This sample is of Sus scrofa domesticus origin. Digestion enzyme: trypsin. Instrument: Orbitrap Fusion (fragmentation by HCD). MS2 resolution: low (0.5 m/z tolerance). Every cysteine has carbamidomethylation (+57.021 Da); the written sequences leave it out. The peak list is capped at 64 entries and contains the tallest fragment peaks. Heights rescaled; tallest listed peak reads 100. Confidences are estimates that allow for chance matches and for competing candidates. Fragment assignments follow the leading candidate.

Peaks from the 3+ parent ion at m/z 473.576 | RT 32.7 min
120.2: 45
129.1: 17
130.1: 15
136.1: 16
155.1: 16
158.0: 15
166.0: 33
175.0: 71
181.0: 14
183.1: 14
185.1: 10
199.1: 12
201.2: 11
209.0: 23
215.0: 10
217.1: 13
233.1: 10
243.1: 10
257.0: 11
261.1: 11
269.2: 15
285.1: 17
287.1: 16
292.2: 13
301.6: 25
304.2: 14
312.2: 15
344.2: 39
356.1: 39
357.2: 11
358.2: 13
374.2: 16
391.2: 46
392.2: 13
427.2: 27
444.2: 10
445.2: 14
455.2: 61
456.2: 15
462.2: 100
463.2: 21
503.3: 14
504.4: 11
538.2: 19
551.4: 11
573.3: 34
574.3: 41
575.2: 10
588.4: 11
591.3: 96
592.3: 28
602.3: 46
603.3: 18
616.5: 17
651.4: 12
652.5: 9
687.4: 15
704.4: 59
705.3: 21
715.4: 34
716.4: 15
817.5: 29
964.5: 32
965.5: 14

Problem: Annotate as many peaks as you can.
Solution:
ion	m/z
y4	462.2
y5	591.3
y1	175.0
b4	455.2
y6	704.4
b5	602.3
y3	391.2
imm. F	120.2
y5-NH3 or a5	574.3
b6	715.4
y5-H2O	573.3
y8	964.5
y7	817.5
y5 13C	592.3
a4	427.2
y4 13C	463.2
y6 13C	705.3
b5 13C	603.3
y2-NH3	287.1
y3-NH3	374.2
b4 13C	456.2
b6 13C	716.4
y2	304.2
y8 13C	965.5
y3 13C	392.2
b6++	358.2
y9++	551.4
y4-H2O	444.2

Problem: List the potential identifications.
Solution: VM[Oxidation]AHFLLEASER
Match confidence: very high

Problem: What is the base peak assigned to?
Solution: m/z 462.2, ion y4, the last 4 residues (ASER), charge 1+.